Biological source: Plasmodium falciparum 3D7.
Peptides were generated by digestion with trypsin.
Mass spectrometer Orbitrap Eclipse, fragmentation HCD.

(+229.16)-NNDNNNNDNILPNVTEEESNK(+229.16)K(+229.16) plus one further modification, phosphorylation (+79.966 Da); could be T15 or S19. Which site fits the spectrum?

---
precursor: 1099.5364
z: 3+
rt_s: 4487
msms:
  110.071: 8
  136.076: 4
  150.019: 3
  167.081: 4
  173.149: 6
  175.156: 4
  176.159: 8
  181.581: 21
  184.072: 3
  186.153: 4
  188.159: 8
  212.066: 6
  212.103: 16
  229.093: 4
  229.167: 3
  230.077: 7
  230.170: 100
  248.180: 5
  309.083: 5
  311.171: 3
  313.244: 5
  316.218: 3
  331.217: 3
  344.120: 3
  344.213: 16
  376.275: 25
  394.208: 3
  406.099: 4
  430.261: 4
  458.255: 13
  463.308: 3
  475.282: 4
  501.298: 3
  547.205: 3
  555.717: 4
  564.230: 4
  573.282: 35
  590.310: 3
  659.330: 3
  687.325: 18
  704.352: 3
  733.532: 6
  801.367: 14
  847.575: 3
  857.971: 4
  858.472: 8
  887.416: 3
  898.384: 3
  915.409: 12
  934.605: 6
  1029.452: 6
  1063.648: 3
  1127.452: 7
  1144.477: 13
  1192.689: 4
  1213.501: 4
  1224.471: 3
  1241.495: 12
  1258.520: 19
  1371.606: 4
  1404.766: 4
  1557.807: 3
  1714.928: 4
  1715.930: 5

The modified site is T15, giving (+229.16)-NNDNNNNDNILPNVT(+79.97)EEESNK(+229.16)K(+229.16). y4 at 934.605, y5 at 1063.648 and y6 at 1192.689 can be explained by T15 but not by S19.

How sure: 0.99
What each peak is: int(PN) 212.10 | int(NN) 229.09 | int(ND) 230.08 | intact tag 230.17 | int(PNV) 311.17 | a1 316.22 | int(NDN) 344.12 | b1 344.21 | y1 376.28 | a2 430.26 | b2 458.26 | b3 573.28 | a4 659.33 | b4 687.33 | y2 733.53 | b5 801.37 | y3 847.58 | y11-98^2 857.97 | y11-98^2 isotope 858.47 | a6 887.42 | b6-17 898.38 | b6 915.41 | y4 934.61 | b7 1029.45 | y5 1063.65 | b8-17 1127.45 | b8 1144.48 | y6 1192.69 | b9-17 1241.50 | b9 1258.52 | b10 1371.61 | y8-98 1404.77 | y11-98 1714.93 | y11-98 isotope 1715.93